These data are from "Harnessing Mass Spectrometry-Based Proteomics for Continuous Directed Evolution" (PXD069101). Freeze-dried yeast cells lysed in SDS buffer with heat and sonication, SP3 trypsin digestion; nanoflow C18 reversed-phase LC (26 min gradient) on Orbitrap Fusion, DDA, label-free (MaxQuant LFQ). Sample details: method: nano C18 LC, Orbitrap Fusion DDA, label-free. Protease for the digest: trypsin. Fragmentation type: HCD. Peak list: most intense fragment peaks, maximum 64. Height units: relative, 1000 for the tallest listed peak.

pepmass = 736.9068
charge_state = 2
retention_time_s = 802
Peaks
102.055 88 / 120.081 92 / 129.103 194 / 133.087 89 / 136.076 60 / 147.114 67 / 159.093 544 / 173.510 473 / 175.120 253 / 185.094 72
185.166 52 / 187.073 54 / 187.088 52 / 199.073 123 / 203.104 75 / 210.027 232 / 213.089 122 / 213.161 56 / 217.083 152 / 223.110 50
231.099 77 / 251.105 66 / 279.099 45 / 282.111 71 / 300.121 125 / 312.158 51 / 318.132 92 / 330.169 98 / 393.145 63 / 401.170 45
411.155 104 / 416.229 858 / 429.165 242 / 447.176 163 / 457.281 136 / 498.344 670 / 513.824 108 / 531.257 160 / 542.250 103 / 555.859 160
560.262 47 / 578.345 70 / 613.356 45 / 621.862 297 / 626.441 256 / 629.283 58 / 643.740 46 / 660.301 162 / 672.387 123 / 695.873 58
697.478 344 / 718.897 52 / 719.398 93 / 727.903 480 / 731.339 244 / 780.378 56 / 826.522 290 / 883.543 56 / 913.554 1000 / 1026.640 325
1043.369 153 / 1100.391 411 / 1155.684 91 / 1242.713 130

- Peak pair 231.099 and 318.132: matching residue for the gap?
  The separation is 87.033, consistent with serine (S) at residue mass 87.032.

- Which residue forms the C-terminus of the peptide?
  Arginine, symbol R.

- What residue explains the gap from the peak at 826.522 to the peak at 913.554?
  Observed difference: 87.032. Matching residue: serine (S). Residue mass: 87.032.

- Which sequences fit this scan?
  ETSELSEAKPLIR (confident, 99%)

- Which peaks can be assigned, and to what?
  102.055 a1+, 175.120 y1+, 199.073 int. SE-H2O, 203.104 a2+, 213.089 b2-H2O+, 217.083 int. SE, 231.099 b2+, 300.121 b3-H2O+, 312.158 int. SEL-H2O, 318.132 b3+, 330.169 int. SEL, 429.165 b4-H2O+, 447.176 b4+, 457.281 y8++, 498.344 y4+, 513.824 y9++, 542.250 b5-H2O+, 560.262 b5+, 578.345 y10++, 621.862 y11++, 626.441 y5+, 629.283 b6-H2O+, 672.387 y12++, 697.478 y6+, 727.903 prec-H2O++, 826.522 y7+, 913.554 y8+, 1026.640 y9+, 1155.684 y10+, 1242.713 y11+

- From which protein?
  Hsp90 co-chaperone AHA1 (AHA1, Q12449), residues 116 to 128.

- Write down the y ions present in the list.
  y1, y4, y5, y6, y7, y8, y9, y10, y11 and y12.